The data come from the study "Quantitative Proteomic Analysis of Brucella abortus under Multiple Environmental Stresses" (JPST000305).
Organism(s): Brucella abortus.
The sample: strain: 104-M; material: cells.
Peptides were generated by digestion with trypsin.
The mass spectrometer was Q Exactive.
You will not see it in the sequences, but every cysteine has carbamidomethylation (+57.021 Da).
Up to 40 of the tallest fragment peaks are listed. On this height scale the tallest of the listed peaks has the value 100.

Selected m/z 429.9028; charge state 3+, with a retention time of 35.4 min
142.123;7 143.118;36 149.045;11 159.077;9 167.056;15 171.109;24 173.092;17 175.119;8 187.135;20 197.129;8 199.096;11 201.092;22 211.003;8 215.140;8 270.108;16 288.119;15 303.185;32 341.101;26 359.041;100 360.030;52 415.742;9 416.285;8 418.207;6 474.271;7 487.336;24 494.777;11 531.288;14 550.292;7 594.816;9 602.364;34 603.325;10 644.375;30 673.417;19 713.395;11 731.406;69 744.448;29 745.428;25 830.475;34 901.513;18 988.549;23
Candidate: VAESAVEDALRK
Estimated probability: 0.99
Modifications: none
Elemental formula: C54H94N16O20
Theoretical neutral mass: 1286.6830 Da
Precursor error: +2.7 ppm
Bonds covered: 7 of 11
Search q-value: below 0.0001
Source protein: Methionine adenosyltransferase (metK, Q57AA5)
Protein positions: 354-365
Species: Brucella abortus
Observed mass: 1286.687 Da
Residues whose order the peaks leave open: A2-E3, A9-K12
Labelled peaks: y4+ at 487.336, y5+ at 602.364, y6+ at 731.406, y7+ at 830.475, y7++ at 415.742, y8+ at 901.513, y9+ at 988.549, y9++ at 494.777, y11++ at 594.816, y6-H2O+ at 713.395, y10-H2O++ at 550.292, a2+ at 143.118, internal AES-H2O at 270.108, internal AES at 288.119